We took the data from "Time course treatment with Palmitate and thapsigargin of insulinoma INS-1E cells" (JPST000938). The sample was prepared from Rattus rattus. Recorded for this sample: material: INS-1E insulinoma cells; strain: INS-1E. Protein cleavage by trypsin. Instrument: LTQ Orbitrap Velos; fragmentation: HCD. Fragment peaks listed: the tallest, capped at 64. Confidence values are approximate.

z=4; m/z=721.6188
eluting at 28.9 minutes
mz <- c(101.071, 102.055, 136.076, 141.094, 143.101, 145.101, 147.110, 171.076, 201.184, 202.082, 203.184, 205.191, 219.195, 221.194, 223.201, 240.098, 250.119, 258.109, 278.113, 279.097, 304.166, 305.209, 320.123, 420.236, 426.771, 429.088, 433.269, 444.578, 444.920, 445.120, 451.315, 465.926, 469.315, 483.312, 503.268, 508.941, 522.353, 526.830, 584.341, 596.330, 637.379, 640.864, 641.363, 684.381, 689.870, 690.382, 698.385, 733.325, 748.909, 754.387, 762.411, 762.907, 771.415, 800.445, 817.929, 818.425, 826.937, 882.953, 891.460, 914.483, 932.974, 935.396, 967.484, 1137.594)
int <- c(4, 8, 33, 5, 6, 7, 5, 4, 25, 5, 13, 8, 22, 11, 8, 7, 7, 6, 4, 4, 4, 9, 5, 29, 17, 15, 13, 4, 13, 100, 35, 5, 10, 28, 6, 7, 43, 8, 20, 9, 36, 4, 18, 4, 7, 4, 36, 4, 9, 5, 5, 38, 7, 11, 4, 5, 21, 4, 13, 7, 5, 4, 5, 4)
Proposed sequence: [iTRAQ8plex]-DK[iTRAQ8plex]ISDNNEQETSNYDAK[iTRAQ8plex]
Probability correct: 0.90
Mods: an iTRAQ 8-plex tag on the N-terminus, an iTRAQ 8-plex tag on K2 and an iTRAQ 8-plex tag on K17
Calculated mass: 2882.4662 Da
Error: -7.0 ppm
Precursor neutral mass: 2882.446 Da
Residues whose order the peaks leave open: T11-S12
What each peak is:
101.071 imm Q
102.055 imm E
136.076 imm Y
202.082 internal-SN
240.098 internal-EQ-H2O
250.119 internal-NY-CO
258.109 internal-EQ
278.113 internal-NY
279.097 internal-YD
305.209 tag ion
420.236 b1
426.771 b2^2+
451.315 y1
483.312 b3^2+
522.353 y2
526.830 b4^2+
584.341 b5^2+
637.379 y3
641.363 b6^2+
689.870 b7-NH3^2+
690.382 b7-NH3^2+ M+1
698.385 b7^2+
754.387 b8-NH3^2+
762.907 b8^2+
800.445 y4
817.929 b9-H2O^2+
818.425 b9-NH3^2+
826.937 b9^2+
891.460 b10^2+
914.483 y5
932.974 b11-H2O^2+